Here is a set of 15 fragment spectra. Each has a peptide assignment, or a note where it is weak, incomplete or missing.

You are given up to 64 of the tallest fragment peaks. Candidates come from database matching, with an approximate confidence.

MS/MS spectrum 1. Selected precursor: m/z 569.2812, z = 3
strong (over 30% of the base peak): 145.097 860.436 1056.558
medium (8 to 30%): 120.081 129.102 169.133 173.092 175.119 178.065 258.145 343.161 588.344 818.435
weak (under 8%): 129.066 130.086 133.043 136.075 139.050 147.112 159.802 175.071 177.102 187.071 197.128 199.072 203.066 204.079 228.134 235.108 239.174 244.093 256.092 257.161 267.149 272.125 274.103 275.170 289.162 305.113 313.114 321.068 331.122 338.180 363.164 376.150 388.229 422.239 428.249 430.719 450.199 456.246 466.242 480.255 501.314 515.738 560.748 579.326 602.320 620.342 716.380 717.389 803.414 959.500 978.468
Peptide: none found

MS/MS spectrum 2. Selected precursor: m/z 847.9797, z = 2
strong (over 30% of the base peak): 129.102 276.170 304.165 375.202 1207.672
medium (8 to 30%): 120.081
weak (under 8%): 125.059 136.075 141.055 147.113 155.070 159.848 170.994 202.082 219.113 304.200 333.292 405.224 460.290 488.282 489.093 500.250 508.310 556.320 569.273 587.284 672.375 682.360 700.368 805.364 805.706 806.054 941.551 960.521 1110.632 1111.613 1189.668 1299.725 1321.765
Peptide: [Carbamidomethyl]-VFAIPPSFASIFLTK, probability 0.35; alternatively something else, probability 0.65
Assignments: 120.081 (imm. F), 129.102 (a1+), 147.113 (y1+), 219.113 (internal FA), 276.170 (a2+), 304.165 (b2+), 375.202 (b3+), 460.290 (a4+), 488.282 (b4+), 500.250 (internal PPSFA), 508.310 (y4+), 587.284 (internal PPSFAS), 1189.668 (y11-H2O+), 1207.672 (y11+)

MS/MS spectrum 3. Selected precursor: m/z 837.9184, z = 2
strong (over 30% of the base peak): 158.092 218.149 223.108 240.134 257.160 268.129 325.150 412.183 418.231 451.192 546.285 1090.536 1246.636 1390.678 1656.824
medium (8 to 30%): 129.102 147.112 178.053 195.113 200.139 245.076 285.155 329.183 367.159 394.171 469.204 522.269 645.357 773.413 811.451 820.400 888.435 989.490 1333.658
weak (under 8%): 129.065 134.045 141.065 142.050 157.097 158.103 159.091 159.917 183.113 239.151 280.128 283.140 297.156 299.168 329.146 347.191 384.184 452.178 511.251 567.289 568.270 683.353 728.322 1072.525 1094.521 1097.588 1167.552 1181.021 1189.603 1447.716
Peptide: unidentified

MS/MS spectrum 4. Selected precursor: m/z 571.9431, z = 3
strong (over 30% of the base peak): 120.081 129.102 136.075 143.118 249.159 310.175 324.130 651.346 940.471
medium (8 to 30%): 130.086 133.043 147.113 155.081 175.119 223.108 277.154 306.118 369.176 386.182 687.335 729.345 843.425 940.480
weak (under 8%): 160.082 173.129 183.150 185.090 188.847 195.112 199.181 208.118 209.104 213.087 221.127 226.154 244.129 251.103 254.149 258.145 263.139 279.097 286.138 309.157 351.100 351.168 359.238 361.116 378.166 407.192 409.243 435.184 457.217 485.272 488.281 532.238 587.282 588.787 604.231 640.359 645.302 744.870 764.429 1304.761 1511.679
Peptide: [Carbamidomethyl]-LDKAC[Carbamidomethyl]EPGVDYVYK, probability 0.65; alternatively LD[Carbamidomethyl]KAC[Carbamidomethyl]EPGVDYVYK, probability 0.05; alternatively something else, probability 0.30
The fragments leave the site open.
Assignments under the best match: 129.102 (y1-H2O+), 130.086 (y1-NH3+), 133.043 (imm. C(cam)), 136.075 (imm. Y), 143.118 (a1+), 147.113 (y1+), 254.149 (internal PGV), 258.145 (a2+), 286.138 (b2+), 310.175 (y2+), 361.116 (internal AC[Carbamidomethyl]E), 369.176 (internal PGVD), 378.166 (internal VDY), 409.243 (y3+), 435.184 (internal GVDY), 485.272 (b4+), 532.238 (internal PGVDY), 645.302 (b5+), 687.335 (y5+), 843.425 (y7+), 940.480 (y8+)

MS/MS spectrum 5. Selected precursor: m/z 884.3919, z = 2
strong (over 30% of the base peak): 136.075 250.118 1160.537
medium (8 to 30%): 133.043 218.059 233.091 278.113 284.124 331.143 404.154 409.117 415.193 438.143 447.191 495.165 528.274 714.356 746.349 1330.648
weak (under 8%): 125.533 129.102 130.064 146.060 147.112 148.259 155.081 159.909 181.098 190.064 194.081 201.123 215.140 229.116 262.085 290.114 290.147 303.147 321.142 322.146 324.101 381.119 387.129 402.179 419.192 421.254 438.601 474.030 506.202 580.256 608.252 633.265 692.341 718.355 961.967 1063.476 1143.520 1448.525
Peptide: NYC[Carbamidomethyl]GLPGEYWLGND[Dehydrated]K, probability 0.85; alternatively something else, probability 0.15
Monoisotopic mass: 1766.7723 Da
Assignments: 129.102 (y1-H2O+), 133.043 (imm. C(cam)), 136.075 (imm. Y), 147.112 (y1+), 155.081 (internal PG), 190.064 (internal C[Carbamidomethyl]G-CO), 218.059 (internal C[Carbamidomethyl]G), 250.118 (a2+), 278.113 (b2+), 284.124 (internal PGE), 324.101 (internal YC[Carbamidomethyl]), 331.143 (internal C[Carbamidomethyl]GL), 381.119 (internal YC[Carbamidomethyl]G), 415.193 (y4+), 438.143 (b3+), 495.165 (b4+), 528.274 (y5+), 580.256 (a5+), 608.252 (b5+), 633.265 (internal PGEYW), 714.356 (y6+), 746.349 (internal PGEYWL), 1063.476 (y9+), 1143.520 (y10-NH3+), 1160.537 (y10+), 1330.648 (y12+)

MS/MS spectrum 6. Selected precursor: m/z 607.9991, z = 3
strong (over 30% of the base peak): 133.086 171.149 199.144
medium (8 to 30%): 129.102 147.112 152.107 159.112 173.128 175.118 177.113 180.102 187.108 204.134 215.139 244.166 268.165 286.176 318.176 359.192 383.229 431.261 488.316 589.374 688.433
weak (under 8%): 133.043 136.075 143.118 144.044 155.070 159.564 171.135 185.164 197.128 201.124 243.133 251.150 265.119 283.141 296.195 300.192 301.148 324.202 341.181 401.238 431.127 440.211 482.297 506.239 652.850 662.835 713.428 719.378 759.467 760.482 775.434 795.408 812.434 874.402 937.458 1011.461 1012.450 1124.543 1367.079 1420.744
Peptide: unknown

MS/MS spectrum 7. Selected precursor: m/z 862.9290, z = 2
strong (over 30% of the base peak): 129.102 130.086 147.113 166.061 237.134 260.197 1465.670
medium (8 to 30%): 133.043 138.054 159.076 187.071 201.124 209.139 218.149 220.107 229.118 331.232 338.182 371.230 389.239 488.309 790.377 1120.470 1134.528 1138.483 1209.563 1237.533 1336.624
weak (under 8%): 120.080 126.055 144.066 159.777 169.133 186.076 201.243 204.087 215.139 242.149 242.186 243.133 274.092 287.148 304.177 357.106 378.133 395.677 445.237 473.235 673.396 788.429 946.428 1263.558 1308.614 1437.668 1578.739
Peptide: FRDEELSC[Carbamidomethyl]TVVELK, probability 0.99
Monoisotopic mass: 1723.8451 Da
Assignments: 120.080 (imm. F), 129.102 (y1-H2O+), 130.086 (y1-NH3+), 133.043 (imm. C(cam)), 147.113 (y1+), 201.124 (internal LS), 215.139 (internal EL-CO), 229.118 (internal VE), 242.186 (y2-H2O+), 243.133 (internal EL), 260.197 (y2+), 287.148 (b2-NH3+), 304.177 (b2+), 371.230 (y3-H2O+), 389.239 (y3+), 488.309 (y4+), 790.377 (b6+), 1120.470 (b9-H2O+), 1138.483 (b9+), 1336.624 (b11+), 1437.668 (a12+), 1465.670 (b12+), 1578.739 (b13+)

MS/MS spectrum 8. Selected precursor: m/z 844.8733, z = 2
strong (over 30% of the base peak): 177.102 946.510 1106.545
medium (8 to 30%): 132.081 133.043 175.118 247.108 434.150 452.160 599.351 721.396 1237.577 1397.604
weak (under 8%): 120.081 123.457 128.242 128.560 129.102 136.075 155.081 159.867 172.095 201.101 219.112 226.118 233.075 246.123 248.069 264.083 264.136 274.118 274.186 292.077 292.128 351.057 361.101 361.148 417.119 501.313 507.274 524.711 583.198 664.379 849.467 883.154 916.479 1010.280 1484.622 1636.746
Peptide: [Carbamidomethyl]-FSC[Carbamidomethyl]MC[Carbamidomethyl]PQGYQVVR, probability 0.85; alternatively something else, probability 0.15
Monoisotopic mass: 1687.7269 Da
Assignments: 120.081 (imm. F), 133.043 (imm. C(cam)), 136.075 (imm. Y), 175.118 (y1+), 177.102 (a1+), 226.118 (internal PQ), 248.069 (internal SC[Carbamidomethyl]), 264.083 (internal C[Carbamidomethyl]M-CO), 264.136 (a2+), 274.118 (b2-H2O+), 274.186 (y2+), 292.077 (internal C[Carbamidomethyl]M), 292.128 (b2+), 434.150 (b3-H2O+), 452.160 (b3+), 501.313 (y4+), 583.198 (b4+), 664.379 (y5+), 721.396 (y6+), 849.467 (y7+), 946.510 (y8+), 1106.545 (y9+), 1237.577 (y10+), 1397.604 (y11+), 1484.622 (y12+)

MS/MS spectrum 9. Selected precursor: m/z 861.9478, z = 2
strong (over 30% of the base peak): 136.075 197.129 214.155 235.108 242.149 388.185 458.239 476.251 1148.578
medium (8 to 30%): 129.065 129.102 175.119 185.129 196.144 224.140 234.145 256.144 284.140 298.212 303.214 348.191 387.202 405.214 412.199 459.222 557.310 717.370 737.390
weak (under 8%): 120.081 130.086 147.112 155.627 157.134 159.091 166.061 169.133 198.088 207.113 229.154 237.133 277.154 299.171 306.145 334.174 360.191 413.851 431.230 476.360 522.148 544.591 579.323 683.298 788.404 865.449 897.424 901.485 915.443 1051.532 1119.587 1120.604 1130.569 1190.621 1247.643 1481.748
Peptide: QIYAVPWQGTMTLSK, probability 0.99
Monoisotopic mass: 1721.8811 Da
Assignments: 129.102 (y1-H2O+), 130.086 (y1-NH3+), 136.075 (imm. Y), 147.112 (y1+), 159.091 (imm. W), 169.133 (internal VP-CO), 197.129 (internal VP), 207.113 (internal YA-CO), 214.155 (a2+), 224.140 (b2-H2O+), 234.145 (y2+), 235.108 (internal YA), 242.149 (b2+), 256.144 (internal PW-CO), 277.154 (internal IY), 284.140 (internal PW), 334.174 (internal YAV), 348.191 (internal IYA), 360.191 (y7-H2O++), 387.202 (b3-H2O+), 388.185 (b3-NH3+), 405.214 (b3+), 412.199 (internal PWQ), 431.230 (internal YAVP), 458.239 (b4-H2O+), 459.222 (b4-NH3+), 476.251 (b4+), 557.310 (b5-H2O+), 579.323 (y5+), 737.390 (y7+), 865.449 (y8+), 1051.532 (y9+), 1130.569 (y10-H2O+), 1148.578 (y10+), 1247.643 (y11+), 1481.748 (y13+)

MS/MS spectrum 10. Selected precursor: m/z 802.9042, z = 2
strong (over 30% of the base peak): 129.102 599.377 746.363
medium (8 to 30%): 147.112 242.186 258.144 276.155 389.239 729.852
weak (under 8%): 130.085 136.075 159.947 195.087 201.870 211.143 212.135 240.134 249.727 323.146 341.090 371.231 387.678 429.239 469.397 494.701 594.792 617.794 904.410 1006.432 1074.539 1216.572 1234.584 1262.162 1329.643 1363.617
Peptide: LKEC[Carbamidomethyl]C[Carbamidomethyl]EK[Carboxymethyl]PLLEK, probability 0.75; alternatively something else, probability 0.25
Assignments: 129.102 (y1-H2O+), 130.085 (y1-NH3+), 147.112 (y1+), 211.143 (internal PL), 242.186 (b2+), 258.144 (y2-H2O+), 276.155 (y2+), 371.231 (b3+), 389.239 (y3+), 599.377 (y5+), 617.794 (y9++), 729.852 (b11++), 746.363 (y11++), 1006.432 (b7+), 1074.539 (y8+), 1216.572 (b9+), 1234.584 (y9+), 1329.643 (b10+), 1363.617 (y10+)

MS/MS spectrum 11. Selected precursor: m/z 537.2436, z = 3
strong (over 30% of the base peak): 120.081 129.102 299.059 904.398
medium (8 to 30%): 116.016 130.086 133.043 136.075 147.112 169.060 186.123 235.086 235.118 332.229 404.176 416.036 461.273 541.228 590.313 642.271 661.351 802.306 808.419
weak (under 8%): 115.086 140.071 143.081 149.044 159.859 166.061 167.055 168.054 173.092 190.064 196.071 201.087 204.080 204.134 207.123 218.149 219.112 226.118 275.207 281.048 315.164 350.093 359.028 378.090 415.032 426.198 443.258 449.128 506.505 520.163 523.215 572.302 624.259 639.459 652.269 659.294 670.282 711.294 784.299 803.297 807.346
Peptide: AD[Dehydrated]DKETC[Carbamidomethyl]FAEEGKK, probability 0.85; alternatively something else, probability 0.15
Monoisotopic mass: 1608.7090 Da
Assignments: 120.081 (imm. F), 129.102 (y1-H2O+), 130.086 (y1-NH3+), 133.043 (imm. C(cam)), 147.112 (y1+), 169.060 (b2+), 173.092 (internal AE-CO), 186.123 (internal GK), 201.087 (internal AE), 219.112 (internal FA), 275.207 (y2+), 315.164 (internal EGK), 332.229 (y3+), 443.258 (y4-H2O+), 461.273 (y4+), 523.215 (b5-H2O+), 541.228 (b5+), 572.302 (y5-H2O+), 590.313 (y5+), 624.259 (b6-H2O+), 642.271 (b6+), 661.351 (y6+), 784.299 (b7-H2O+), 802.306 (b7+), 808.419 (y7+)

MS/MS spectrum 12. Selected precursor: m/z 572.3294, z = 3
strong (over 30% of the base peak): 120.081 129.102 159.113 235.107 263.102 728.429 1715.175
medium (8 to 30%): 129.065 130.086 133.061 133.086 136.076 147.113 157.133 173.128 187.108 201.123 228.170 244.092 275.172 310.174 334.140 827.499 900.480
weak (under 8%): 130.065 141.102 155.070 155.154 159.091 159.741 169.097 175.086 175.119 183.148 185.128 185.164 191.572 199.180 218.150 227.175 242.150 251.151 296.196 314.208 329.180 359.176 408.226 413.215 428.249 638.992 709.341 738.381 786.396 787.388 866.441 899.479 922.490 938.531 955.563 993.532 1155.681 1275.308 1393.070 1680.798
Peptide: DFALLSLQVPLK[Carbamidomethyl]DAK, probability 0.45; alternatively DFALLSLQVPLKD[Carbamidomethyl]AK, probability 0.25; alternatively something else, probability 0.30
The fragments leave the site open.
Assignments under the best match: 120.081 (imm. F), 129.102 (y1-H2O+), 130.086 (y1-NH3+), 147.113 (y1+), 157.133 (internal AL-CO), 185.128 (internal AL), 199.180 (internal LL-CO), 201.123 (y2-NH3+), 218.150 (y2+), 227.175 (internal LL), 235.107 (a2+), 242.150 (internal LQ), 263.102 (b2+), 296.196 (internal LLS-H2O), 314.208 (internal LLS), 329.180 (internal SLQ), 334.140 (b3+), 428.249 (internal SLQV), 728.429 (y6+), 827.499 (y7+), 938.531 (y8-NH3+), 955.563 (y8+), 1155.681 (y10+)

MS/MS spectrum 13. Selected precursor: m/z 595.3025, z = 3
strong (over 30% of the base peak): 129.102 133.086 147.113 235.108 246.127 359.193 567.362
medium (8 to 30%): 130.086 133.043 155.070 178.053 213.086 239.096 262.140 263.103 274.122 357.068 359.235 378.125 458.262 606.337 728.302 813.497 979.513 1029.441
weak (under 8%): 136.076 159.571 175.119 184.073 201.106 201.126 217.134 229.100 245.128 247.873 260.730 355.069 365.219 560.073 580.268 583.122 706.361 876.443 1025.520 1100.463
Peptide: C[Carbamidomethyl]LVGEFVSDALLVPDK + a sodium ion in place of a proton (+21.982 Da) (site open), probability 0.90
Assignments: 129.102 (y1-H2O+), 130.086 (y1-NH3+), 133.043 (a1+), 147.113 (y1+), 213.086 (internal PD), 246.127 (a2+), 262.140 (y2+), 274.122 (b2+), 359.193 (y3+), 458.262 (y4+), 706.361 (y13++), 979.513 (y9+), 1029.441 (b9+), 1100.463 (b10+)

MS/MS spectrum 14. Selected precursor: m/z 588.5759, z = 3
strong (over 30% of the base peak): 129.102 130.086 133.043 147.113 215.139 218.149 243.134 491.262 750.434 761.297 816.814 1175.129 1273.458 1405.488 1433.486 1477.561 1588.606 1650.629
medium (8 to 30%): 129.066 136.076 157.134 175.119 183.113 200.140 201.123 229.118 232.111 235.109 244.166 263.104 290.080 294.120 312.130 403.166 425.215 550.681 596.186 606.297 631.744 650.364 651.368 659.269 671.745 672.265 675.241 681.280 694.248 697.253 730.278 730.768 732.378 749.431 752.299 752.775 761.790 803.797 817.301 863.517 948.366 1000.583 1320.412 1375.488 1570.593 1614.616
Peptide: IEC[Carbamidomethyl]VSAETTEDC[Carbamidomethyl]IAK plus a calcium ion in place of two protons (+37.947 Da), site not determined, probability 0.90
Assignments: 129.102 (y1-H2O+), 130.086 (y1-NH3+), 133.043 (imm. C(cam)), 147.113 (y1+), 200.140 (y2-H2O+), 201.123 (y2-NH3+), 215.139 (a2+), 218.149 (y2+), 243.134 (b2+), 290.080 (internal EC[Carbamidomethyl]), 403.166 (b3+), 491.262 (y4+), 606.297 (y5+), 631.744 (y11++), 681.280 (y12++), 752.299 (y13-H2O++), 752.775 (y13-NH3++), 761.297 (y13++), 816.814 (y14-H2O++), 817.301 (y14-NH3++), 1273.458 (b11+), 1405.488 (a12+), 1433.486 (b12+), 1650.629 (y14+)

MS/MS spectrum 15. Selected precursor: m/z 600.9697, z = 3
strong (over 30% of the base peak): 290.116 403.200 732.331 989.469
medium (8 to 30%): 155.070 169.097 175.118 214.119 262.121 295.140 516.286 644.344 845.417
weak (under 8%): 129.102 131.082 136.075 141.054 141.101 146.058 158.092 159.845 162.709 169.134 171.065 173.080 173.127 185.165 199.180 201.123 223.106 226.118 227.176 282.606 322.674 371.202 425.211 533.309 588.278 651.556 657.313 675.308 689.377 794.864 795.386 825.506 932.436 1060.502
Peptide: [Carbamidomethyl]-TMLLQPAGSLGSYSYR, probability 0.60; alternatively TM[Carbamidomethyl]LLQPAGSLGSYSYR, probability 0.10; alternatively something else, probability 0.30
The fragments leave the site open.
Assignments under the best match: 131.082 (a1+), 136.075 (imm. Y), 141.101 (internal PA-CO), 158.092 (y1-NH3+), 169.097 (internal PA), 173.127 (internal SL-CO), 175.118 (y1+), 199.180 (internal LL-CO), 201.123 (internal SL), 226.118 (internal QP), 227.176 (internal LL), 262.121 (a2+), 290.116 (b2+), 403.200 (b3+), 425.211 (y3+), 516.286 (b4+), 588.278 (y4+), 644.344 (b5+), 675.308 (y5+), 732.331 (y6+), 845.417 (y7+), 932.436 (y8+), 989.469 (y9+), 1060.502 (y10+)

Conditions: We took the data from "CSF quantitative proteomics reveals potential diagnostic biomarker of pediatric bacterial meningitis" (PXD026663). The sample comes from Homo sapiens. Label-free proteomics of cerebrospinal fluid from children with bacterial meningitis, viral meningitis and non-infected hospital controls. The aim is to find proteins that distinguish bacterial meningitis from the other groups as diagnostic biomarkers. enzyme=trypsin. For these measurements the instrument was Q Exactive. Peaks come from MaxQuant's processed lists, in which most multiply charged fragments are given as 1+.